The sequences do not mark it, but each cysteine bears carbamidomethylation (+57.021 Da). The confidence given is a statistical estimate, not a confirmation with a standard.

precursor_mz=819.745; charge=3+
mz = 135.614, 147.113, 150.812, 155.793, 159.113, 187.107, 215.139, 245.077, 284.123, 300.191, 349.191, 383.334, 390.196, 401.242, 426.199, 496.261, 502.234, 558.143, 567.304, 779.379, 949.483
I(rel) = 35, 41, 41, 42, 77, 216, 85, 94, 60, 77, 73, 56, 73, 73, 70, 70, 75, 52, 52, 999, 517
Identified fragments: 147.113 (y1), 349.191 (y3), 496.261 (y4), 567.304 (y5), 779.379 (y7), 390.196 (y7²⁺), 949.483 (y9), 187.107 (b2), 300.191 (b3), 401.242 (b4), 159.113 (a2), 215.139 (IT internal), 245.077 (DE internal), 284.123 (PDA internal), 426.199 (DPNV internal), 502.234 (PDAFA internal)
Peptide call: SVITPDPNVDIDEIGIPDAFAMK
Est. probability: 0.90
Modifications: none; Formula: C109H173N25O37S; Explained intensity: 92%; Backbone bonds with an ion: 9 of 22; Measured neutral mass: 2456.213 Da

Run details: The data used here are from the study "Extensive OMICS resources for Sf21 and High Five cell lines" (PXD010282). The study covers Spodoptera frugiperda and Trichoplusia ni. Experimental condition: strain: High Five; material: cells; extract: tryptic peptides, high pH reversed-phase prefractionated; method: MaxQuant Andromeda peak list, HCD FTMS. Enzyme used for proteolysis: trypsin. The software merged each recognised isotope cluster into one peak at charge 1.